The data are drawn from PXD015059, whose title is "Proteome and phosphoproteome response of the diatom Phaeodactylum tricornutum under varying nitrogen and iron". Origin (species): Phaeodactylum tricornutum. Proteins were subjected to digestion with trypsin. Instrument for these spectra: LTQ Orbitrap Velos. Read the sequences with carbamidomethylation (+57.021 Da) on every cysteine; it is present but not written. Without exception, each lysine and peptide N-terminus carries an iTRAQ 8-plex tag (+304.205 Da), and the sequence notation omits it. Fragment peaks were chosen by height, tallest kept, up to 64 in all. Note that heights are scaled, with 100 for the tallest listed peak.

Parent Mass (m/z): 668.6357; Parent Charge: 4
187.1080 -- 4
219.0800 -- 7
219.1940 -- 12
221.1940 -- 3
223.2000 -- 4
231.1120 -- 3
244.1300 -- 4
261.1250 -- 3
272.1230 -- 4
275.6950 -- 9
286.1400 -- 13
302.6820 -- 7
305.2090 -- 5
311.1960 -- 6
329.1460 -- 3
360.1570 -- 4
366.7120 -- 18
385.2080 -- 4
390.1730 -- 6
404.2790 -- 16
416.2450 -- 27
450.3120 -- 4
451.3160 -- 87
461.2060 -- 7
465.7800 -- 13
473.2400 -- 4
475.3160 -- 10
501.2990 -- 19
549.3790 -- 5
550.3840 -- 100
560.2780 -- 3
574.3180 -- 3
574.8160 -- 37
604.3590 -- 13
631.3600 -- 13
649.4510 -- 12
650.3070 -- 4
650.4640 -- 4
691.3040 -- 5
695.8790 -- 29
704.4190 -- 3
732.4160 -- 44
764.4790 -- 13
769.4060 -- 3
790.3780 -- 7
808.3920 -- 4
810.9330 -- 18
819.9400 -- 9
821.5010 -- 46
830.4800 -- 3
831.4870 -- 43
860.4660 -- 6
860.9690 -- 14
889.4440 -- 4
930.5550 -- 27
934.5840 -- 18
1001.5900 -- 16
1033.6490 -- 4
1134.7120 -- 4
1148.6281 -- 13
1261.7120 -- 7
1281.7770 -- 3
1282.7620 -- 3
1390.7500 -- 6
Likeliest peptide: VAEQVVAM[Oxidation]LEFTVLGDVVK (0.99)
PTMs: oxidation on M8; Formula: C107[13C]14H203N27[15N]2O35S; Calculated monoisotopic mass: 2670.5127 Da; Explained intensity: 63%; Protein: DNA-directed RNA polymerase subunit (PHATRDRAFT_15555, B7G9I2); Protein positions: 1087-1105; Taxon: Phaeodactylum tricornutum; Residues the ladder does not order: F11-T12
Marked peaks: [(451.32, "y1"), (550.38, "y2"), (275.70, "y2++"), (649.45, "y3"), (764.48, "y4"), (821.50, "y5"), (934.58, "y6"), (1033.65, "y7"), (1281.78, "y9"), (404.28, "b1"), (475.32, "b2"), (604.36, "b3"), (732.42, "b4"), (831.49, "b5"), (930.56, "b6"), (1001.59, "b7"), (1148.63, "b8"), (1261.71, "b9"), (1390.75, "b10"), (704.42, "a4"), (219.08, "AM[Oxidation] internal"), (261.13, "M[Oxidation]L internal"), (272.12, "GDV internal"), (286.14, "LGD internal"), (329.15, "AEQ internal"), (385.21, "VLGD internal"), (461.21, "AM[Oxidation]LE internal"), (305.21, "intact tag")]